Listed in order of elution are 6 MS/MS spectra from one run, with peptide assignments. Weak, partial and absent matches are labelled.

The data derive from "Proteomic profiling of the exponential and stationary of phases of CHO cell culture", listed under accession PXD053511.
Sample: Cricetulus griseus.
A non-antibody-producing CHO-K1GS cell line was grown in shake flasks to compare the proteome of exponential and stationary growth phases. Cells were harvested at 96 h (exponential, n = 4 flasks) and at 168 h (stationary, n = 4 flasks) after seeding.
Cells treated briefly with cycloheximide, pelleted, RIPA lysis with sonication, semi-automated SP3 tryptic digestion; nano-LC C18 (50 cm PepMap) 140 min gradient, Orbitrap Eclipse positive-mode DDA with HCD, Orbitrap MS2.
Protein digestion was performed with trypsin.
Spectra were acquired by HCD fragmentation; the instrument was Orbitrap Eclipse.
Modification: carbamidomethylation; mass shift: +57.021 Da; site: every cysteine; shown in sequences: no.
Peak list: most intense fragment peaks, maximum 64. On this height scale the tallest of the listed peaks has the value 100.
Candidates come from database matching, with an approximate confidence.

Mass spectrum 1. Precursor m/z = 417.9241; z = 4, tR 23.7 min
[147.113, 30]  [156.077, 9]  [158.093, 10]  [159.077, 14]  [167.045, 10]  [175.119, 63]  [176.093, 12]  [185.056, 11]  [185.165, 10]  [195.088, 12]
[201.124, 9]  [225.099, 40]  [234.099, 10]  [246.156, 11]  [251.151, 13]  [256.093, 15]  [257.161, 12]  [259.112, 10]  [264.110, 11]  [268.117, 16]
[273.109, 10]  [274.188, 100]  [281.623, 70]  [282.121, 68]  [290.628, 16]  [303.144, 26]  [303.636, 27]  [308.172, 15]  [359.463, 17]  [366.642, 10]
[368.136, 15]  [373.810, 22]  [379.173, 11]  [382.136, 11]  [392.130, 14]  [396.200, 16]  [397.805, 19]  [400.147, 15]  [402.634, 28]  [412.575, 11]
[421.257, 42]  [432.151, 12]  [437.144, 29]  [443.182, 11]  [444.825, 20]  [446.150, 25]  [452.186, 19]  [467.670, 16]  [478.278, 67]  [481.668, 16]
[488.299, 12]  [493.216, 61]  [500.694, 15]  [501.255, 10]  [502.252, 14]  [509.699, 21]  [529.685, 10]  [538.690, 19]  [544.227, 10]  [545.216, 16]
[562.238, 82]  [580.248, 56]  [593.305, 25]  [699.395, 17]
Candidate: HSGPNSADSANDGFVR with a calcium ion in place of two protons (+37.947 Da) (unlocalised) - very likely, 90%
Fragment ions:
[147.113, 30][?]  [156.077, 9][?]  [158.093, 10][y(1)-17]  [159.077, 14][SA internal]  [167.045, 10][?]  [175.119, 63][y(1)]  [176.093, 12][?]  [185.056, 11][?]  [185.165, 10][?]  [195.088, 12][?]
[201.124, 9][?]  [225.099, 40][b(2)]  [234.099, 10][?]  [246.156, 11][?]  [251.151, 13][?]  [256.093, 15][?]  [257.161, 12][y(2)-17]  [259.112, 10][?]  [264.110, 11][b(3)-18]  [268.117, 16][?]
[273.109, 10][?]  [274.188, 100][y(2)]  [281.623, 70][b(6)-18^2]  [282.121, 68][b(3)]  [290.628, 16][b(6)^2]  [303.144, 26][?]  [303.636, 27][?]  [308.172, 15][?]  [359.463, 17][?]  [366.642, 10][?]
[368.136, 15][?]  [373.810, 22][?]  [379.173, 11][b(4)]  [382.136, 11][?]  [392.130, 14][?]  [396.200, 16][?]  [397.805, 19][?]  [400.147, 15][?]  [402.634, 28][b(8)^2]  [412.575, 11][?]
[421.257, 42][y(3)]  [432.151, 12][?]  [437.144, 29][b(9)-18^2]  [443.182, 11][?]  [444.825, 20][?]  [446.150, 25][b(9)^2]  [452.186, 19][?]  [467.670, 16][?]  [478.278, 67][y(4)]  [481.668, 16][b(10)^2]
[488.299, 12][?]  [493.216, 61][b(5)]  [500.694, 15][y(9)-18^2]  [501.255, 10][?]  [502.252, 14][?]  [509.699, 21][y(9)^2]  [529.685, 10][b(11)-18^2]  [538.690, 19][b(11)^2]  [544.227, 10][?]  [545.216, 16][y(10)^2]
[562.238, 82][b(6)-18]  [580.248, 56][b(6)]  [593.305, 25][y(5)]  [699.395, 17][?]

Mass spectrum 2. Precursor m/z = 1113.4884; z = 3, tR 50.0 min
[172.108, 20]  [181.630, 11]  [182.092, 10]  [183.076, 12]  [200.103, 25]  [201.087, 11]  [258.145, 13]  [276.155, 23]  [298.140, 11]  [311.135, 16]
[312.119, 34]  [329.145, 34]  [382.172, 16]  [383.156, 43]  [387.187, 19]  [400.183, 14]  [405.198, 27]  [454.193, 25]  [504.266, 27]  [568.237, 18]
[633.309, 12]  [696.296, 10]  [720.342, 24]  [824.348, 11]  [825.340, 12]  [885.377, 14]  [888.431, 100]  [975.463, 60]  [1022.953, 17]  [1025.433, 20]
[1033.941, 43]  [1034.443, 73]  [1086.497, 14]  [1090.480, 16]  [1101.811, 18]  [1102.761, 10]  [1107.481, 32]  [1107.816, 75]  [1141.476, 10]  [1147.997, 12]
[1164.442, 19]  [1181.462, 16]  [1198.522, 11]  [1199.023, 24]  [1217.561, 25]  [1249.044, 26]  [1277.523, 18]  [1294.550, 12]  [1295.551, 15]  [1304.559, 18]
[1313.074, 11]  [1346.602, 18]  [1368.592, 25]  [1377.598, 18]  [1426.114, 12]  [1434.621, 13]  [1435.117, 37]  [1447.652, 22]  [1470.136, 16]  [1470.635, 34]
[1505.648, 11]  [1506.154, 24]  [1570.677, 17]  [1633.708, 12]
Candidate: QAEAADQQTTDLPAENGETENQSPASEVEEK plus a sodium ion in place of a proton (+21.982 Da), site not determined - very likely, 90%
Fragment ions:
[172.108, 20][a(2)]  [181.630, 11][?]  [182.092, 10][b(2)-18]  [183.076, 12][b(2)-17]  [200.103, 25][b(2)]  [201.087, 11][AE internal]  [258.145, 13][y(2)-18]  [276.155, 23][y(2)]  [298.140, 11][PAE internal]  [311.135, 16][b(3)-18]
[312.119, 34][b(3)-17]  [329.145, 34][b(3)]  [382.172, 16][b(4)-18]  [383.156, 43][b(4)-17]  [387.187, 19][y(3)-18]  [400.183, 14][b(4)]  [405.198, 27][y(3)]  [454.193, 25][b(5)-17]  [504.266, 27][y(4)]  [568.237, 18][b(6)-18]
[633.309, 12][y(5)]  [696.296, 10][b(7)-18]  [720.342, 24][y(6)]  [824.348, 11][b(8)-18]  [825.340, 12][b(8)-17]  [885.377, 14][y(16)^2]  [888.431, 100][y(8)]  [975.463, 60][y(9)]  [1022.953, 17][?]  [1025.433, 20][y(19)-17^2]
[1033.941, 43][y(19)^2]  [1034.443, 73][y(19)^2 M+1]  [1086.497, 14][y(10)-17]  [1090.480, 16][y(20)^2]  [1101.811, 18][?]  [1102.761, 10][?]  [1107.481, 32][parent-18^3]  [1107.816, 75][parent-17^3]  [1141.476, 10][b(11)-18]  [1147.997, 12][y(21)^2]
[1164.442, 19][?]  [1181.462, 16][?]  [1198.522, 11][y(22)^2]  [1199.023, 24][y(22)^2 M+1]  [1217.561, 25][y(11)]  [1249.044, 26][y(23)^2]  [1277.523, 18][?]  [1294.550, 12][?]  [1295.551, 15][?]  [1304.559, 18][y(24)-17^2]
[1313.074, 11][y(24)^2]  [1346.602, 18][y(12)]  [1368.592, 25][y(25)-17^2]  [1377.598, 18][?]  [1426.114, 12][y(26)-17^2]  [1434.621, 13][y(26)^2]  [1435.117, 37][y(26)^2 M+1]  [1447.652, 22][y(13)]  [1470.136, 16][y(27)^2]  [1470.635, 34][y(27)^2 M+1]
[1505.648, 11][y(28)^2]  [1506.154, 24][y(28)^2 M+1]  [1570.677, 17][?]  [1633.708, 12][?]

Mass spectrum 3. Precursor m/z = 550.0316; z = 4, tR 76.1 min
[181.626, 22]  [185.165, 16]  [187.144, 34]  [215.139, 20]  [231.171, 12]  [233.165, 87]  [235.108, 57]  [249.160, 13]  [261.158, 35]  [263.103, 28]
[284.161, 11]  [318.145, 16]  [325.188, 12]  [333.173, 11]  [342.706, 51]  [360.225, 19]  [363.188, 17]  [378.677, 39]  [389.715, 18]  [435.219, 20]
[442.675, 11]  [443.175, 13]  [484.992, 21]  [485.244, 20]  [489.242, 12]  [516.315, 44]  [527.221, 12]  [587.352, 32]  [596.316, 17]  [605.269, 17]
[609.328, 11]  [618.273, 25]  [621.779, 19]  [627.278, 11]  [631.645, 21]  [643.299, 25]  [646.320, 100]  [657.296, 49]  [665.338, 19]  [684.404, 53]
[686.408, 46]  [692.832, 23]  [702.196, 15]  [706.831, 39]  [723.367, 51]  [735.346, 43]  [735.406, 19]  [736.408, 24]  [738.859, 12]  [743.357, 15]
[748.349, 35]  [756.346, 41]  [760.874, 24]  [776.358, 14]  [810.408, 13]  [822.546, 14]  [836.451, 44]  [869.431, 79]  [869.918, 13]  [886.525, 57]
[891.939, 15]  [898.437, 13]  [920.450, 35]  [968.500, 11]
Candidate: FLPGYVGGVQEGAVTPAGVVNK and a calcium ion in place of two protons (+37.947 Da), position not fixed by the fragments - toss-up, 40% / other - toss-up, 60%
Fragment ions:
[181.626, 22][?]  [185.165, 16][?]  [187.144, 34][?]  [215.139, 20][?]  [231.171, 12][?]  [233.165, 87][a(2)]  [235.108, 57][?]  [249.160, 13][?]  [261.158, 35][b(2)]  [263.103, 28][?]
[284.161, 11][?]  [318.145, 16][PGY internal]  [325.188, 12][PAGV internal]  [333.173, 11][?]  [342.706, 51][y(7)^2]  [360.225, 19][y(3)]  [363.188, 17][?]  [378.677, 39][?]  [389.715, 18][?]  [435.219, 20][?]
[442.675, 11][?]  [443.175, 13][?]  [484.992, 21][y(20)^4]  [485.244, 20][y(20)^4 M+1]  [489.242, 12][?]  [516.315, 44][y(5)]  [527.221, 12][?]  [587.352, 32][y(6)]  [596.316, 17][?]  [605.269, 17][?]
[609.328, 11][?]  [618.273, 25][?]  [621.779, 19][?]  [627.278, 11][?]  [631.645, 21][?]  [643.299, 25][?]  [646.320, 100][?]  [657.296, 49][?]  [665.338, 19][?]  [684.404, 53][y(7)]
[686.408, 46][?]  [692.832, 23][?]  [702.196, 15][?]  [706.831, 39][?]  [723.367, 51][?]  [735.346, 43][?]  [735.406, 19][?]  [736.408, 24][?]  [738.859, 12][?]  [743.357, 15][?]
[748.349, 35][?]  [756.346, 41][?]  [760.874, 24][y(16)^2]  [776.358, 14][?]  [810.408, 13][y(17)^2]  [822.546, 14][?]  [836.451, 44][?]  [869.431, 79][?]  [869.918, 13][?]  [886.525, 57][?]
[891.939, 15][y(18)^2]  [898.437, 13][?]  [920.450, 35][y(19)^2]  [968.500, 11][?]

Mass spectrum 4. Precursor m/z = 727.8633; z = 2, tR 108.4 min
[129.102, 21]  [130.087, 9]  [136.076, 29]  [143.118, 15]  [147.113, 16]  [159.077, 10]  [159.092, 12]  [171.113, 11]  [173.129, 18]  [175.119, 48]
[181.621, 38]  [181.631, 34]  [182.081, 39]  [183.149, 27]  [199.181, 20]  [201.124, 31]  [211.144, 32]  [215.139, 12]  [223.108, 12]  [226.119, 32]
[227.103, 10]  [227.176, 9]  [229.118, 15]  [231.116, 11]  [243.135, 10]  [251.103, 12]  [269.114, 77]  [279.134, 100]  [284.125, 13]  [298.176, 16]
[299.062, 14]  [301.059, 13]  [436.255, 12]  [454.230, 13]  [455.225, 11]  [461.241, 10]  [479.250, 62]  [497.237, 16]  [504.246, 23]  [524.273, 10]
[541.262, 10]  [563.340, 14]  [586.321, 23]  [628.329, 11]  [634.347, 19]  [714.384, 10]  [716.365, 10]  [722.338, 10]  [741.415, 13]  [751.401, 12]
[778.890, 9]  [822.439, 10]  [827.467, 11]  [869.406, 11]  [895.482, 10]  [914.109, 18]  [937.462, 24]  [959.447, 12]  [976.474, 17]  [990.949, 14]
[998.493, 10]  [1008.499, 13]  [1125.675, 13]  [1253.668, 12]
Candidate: SAISNLFGGEPLSY - very likely, 90%
Precursor mass error: +2.2 ppm
Bonds covered: 6 of 13
Termini: one end was not made by the enzyme
Fragment ions:
[129.102, 21][?]  [130.087, 9][?]  [136.076, 29][Y immonium]  [143.118, 15][?]  [147.113, 16][?]  [159.077, 10][b(2)]  [159.092, 12][?]  [171.113, 11][?]  [173.129, 18][?]  [175.119, 48][?]
[181.621, 38][?]  [181.631, 34][?]  [182.081, 39][y(1)]  [183.149, 27][?]  [199.181, 20][?]  [201.124, 31][?]  [211.144, 32][?]  [215.139, 12][?]  [223.108, 12][?]  [226.119, 32][?]
[227.103, 10][?]  [227.176, 9][?]  [229.118, 15][?]  [231.116, 11][?]  [243.135, 10][?]  [251.103, 12][y(2)-18]  [269.114, 77][y(2)]  [279.134, 100][?]  [284.125, 13][GEP internal]  [298.176, 16][PLS internal]
[299.062, 14][?]  [301.059, 13][?]  [436.255, 12][?]  [454.230, 13][?]  [455.225, 11][b(5)-18]  [461.241, 10][y(4)-18]  [479.250, 62][y(4)]  [497.237, 16][?]  [504.246, 23][?]  [524.273, 10][?]
[541.262, 10][?]  [563.340, 14][?]  [586.321, 23][b(6)]  [628.329, 11][?]  [634.347, 19][?]  [714.384, 10][?]  [716.365, 10][b(7)-17]  [722.338, 10][y(7)]  [741.415, 13][?]  [751.401, 12][?]
[778.890, 9][?]  [822.439, 10][?]  [827.467, 11][?]  [869.406, 11][y(8)]  [895.482, 10][?]  [914.109, 18][?]  [937.462, 24][?]  [959.447, 12][b(10)-17]  [976.474, 17][b(10)]  [990.949, 14][?]
[998.493, 10][?]  [1008.499, 13][?]  [1125.675, 13][?]  [1253.668, 12][?]

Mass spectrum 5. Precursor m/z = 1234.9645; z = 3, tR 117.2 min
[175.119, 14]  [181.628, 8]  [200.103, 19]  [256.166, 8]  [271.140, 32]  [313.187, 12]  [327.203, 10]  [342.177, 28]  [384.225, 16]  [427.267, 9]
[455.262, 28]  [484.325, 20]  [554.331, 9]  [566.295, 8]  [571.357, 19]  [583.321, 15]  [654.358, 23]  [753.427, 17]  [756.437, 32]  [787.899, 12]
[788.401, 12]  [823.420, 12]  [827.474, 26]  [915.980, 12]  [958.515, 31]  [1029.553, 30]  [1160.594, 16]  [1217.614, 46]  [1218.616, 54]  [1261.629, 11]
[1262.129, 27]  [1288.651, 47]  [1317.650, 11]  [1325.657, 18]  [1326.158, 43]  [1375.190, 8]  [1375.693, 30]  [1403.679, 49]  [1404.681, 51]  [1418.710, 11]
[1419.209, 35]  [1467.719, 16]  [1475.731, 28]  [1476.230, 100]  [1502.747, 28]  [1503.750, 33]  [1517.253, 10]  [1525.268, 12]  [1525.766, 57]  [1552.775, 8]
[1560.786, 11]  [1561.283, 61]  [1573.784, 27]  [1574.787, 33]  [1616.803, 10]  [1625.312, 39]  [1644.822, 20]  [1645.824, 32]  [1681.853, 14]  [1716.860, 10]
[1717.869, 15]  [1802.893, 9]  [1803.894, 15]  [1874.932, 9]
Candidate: unknown

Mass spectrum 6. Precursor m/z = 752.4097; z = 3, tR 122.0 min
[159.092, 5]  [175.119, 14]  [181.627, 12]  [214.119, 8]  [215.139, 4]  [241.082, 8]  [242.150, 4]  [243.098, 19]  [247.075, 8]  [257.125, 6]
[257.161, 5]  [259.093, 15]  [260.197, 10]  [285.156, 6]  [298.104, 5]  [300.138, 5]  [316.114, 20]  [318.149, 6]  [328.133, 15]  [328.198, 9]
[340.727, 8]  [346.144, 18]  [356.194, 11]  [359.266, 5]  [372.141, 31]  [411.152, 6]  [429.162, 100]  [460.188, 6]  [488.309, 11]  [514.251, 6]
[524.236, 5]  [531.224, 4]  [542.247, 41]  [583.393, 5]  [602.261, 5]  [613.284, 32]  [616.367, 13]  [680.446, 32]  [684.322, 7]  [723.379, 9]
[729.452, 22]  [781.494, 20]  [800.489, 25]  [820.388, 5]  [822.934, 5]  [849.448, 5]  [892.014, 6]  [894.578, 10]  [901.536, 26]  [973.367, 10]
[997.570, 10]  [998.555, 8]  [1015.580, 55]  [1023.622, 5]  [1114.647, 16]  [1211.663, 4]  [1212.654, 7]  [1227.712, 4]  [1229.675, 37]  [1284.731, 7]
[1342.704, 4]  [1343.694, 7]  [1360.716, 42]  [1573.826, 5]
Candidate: MS[+27.9949]VQPTVSLGGFEITPPVVLR - toss-up, 50% / [+27.9949]-MSVQPTVSLGGFEITPPVVLR - toss-up, 40% / other - long shot, 10%
Localization is not certain.
Fragment ions for the first candidate:
[159.092, 5][?]  [175.119, 14][y(1)]  [181.627, 12][?]  [214.119, 8][?]  [215.139, 4][?]  [241.082, 8][?]  [242.150, 4][?]  [243.098, 19][?]  [247.075, 8][b(2)]  [257.125, 6][?]
[257.161, 5][?]  [259.093, 15][?]  [260.197, 10][?]  [285.156, 6][?]  [298.104, 5][?]  [300.138, 5][?]  [316.114, 20][?]  [318.149, 6][a(3)]  [328.133, 15][b(3)-18]  [328.198, 9][?]
[340.727, 8][y(6)^2]  [346.144, 18][b(3)]  [356.194, 11][?]  [359.266, 5][?]  [372.141, 31][?]  [411.152, 6][?]  [429.162, 100][?]  [460.188, 6][?]  [488.309, 11][?]  [514.251, 6][?]
[524.236, 5][?]  [531.224, 4][?]  [542.247, 41][?]  [583.393, 5][y(5)]  [602.261, 5][?]  [613.284, 32][?]  [616.367, 13][?]  [680.446, 32][y(6)]  [684.322, 7][?]  [723.379, 9][?]
[729.452, 22][?]  [781.494, 20][y(7)]  [800.489, 25][?]  [820.388, 5][?]  [822.934, 5][?]  [849.448, 5][?]  [892.014, 6][?]  [894.578, 10][y(8)]  [901.536, 26][?]  [973.367, 10][?]
[997.570, 10][?]  [998.555, 8][?]  [1015.580, 55][?]  [1023.622, 5][y(9)]  [1114.647, 16][?]  [1211.663, 4][?]  [1212.654, 7][?]  [1227.712, 4][y(11)]  [1229.675, 37][?]  [1284.731, 7][y(12)]
[1342.704, 4][?]  [1343.694, 7][?]  [1360.716, 42][?]  [1573.826, 5][?]